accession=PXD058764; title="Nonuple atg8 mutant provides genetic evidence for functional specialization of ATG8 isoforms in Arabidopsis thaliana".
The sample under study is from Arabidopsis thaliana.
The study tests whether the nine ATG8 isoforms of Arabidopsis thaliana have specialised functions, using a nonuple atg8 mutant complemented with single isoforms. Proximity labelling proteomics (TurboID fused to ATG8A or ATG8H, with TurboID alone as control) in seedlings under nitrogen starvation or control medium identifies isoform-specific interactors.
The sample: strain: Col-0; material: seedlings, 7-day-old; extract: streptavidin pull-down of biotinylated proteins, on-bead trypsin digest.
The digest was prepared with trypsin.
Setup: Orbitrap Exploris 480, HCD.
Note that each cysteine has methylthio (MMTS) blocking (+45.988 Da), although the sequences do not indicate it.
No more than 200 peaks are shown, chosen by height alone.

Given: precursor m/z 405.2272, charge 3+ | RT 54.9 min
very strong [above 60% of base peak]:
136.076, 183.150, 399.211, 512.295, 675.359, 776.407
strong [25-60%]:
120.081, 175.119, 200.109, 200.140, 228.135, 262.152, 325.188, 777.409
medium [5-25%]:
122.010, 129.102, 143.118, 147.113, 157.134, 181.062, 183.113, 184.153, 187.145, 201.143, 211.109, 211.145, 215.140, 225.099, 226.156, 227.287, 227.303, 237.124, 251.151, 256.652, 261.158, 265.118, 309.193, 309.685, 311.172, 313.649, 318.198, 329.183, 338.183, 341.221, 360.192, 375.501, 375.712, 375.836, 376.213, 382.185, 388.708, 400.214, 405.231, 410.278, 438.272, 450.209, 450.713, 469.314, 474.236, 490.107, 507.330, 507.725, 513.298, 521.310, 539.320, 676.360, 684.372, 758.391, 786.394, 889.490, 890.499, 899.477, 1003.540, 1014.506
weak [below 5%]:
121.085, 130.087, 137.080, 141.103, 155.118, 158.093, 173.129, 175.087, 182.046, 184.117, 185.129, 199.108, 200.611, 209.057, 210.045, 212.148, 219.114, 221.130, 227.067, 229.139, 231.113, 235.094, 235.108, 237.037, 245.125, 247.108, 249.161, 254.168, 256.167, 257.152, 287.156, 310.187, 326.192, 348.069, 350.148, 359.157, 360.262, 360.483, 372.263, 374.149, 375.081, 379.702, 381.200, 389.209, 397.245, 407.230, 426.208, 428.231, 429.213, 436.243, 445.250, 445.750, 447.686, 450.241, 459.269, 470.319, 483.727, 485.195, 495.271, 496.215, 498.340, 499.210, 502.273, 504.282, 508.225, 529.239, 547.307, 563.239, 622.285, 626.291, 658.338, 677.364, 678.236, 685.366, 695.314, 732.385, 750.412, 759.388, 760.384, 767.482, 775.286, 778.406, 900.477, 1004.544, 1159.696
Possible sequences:
1) PLNLTYIHSR (firm)
PTMs: none; Elemental formula: C55H88N16O15; Calculated monoisotopic mass: 1212.6615 Da; Precursor error: -1.4 ppm; Intensity explained: 67%; Backbone bonds with an ion: 8 of 9; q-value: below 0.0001; Neutral mass: 1212.660 Da; Order not fixed by the main ion series: P1-L2
Peak annotations: 136.076 imm Y, 137.080 imm Y isotope, 158.093 y1-NH3, 175.119 y1, 183.150 a2, 184.153 a2 isotope, 187.145 LT-CO internal, 200.109 y3 2+, 200.140 LN-CO internal, 200.611 y3 2+ isotope, 201.143 LN-CO internal isotope, 211.145 b2, 212.148 b2 isotope, 215.140 LT internal, 225.099 HS internal, 228.135 LN internal, 229.139 LN internal isotope, 237.124 TY-CO internal, 245.125 y2-NH3, 247.108 TY-H2O internal, 251.151 IH internal, 256.652 y4 2+, 257.152 y4 2+ isotope, 262.152 y2, 265.118 TY internal, 311.172 NLT-H2O internal, 325.188 b3, 326.192 b3 isotope, 329.183 NLT internal, 338.183 y5 2+, 341.221 LNL internal, 379.702 y6-H2O 2+, 381.200 y3-H2O, 382.185 y3-NH3, 388.708 y6 2+, 389.209 y6 2+ isotope, 399.211 y3, 400.214 y3 isotope, 405.231 precursor 3+, 410.278 a4, 436.243 y7-H2O 2+, 438.272 b4, 445.250 y7 2+, 445.750 y7 2+ isotope, 495.271 y4-NH3, 502.273 y8 2+, 512.295 y4, 513.298 y4 isotope, 521.310 b5-H2O, 539.320 b5, 658.338 y5-NH3, 675.359 y5, 676.360 y5 isotope, 677.364 y5 2nd isotope, 684.372 b6-H2O, 758.391 y6-H2O, 759.388 y6-H2O isotope, 776.407 y6, 777.409 y6 isotope, 778.406 y6 2nd isotope, 889.490 y7, 890.499 y7 isotope, 1003.540 y8, 1004.544 y8 isotope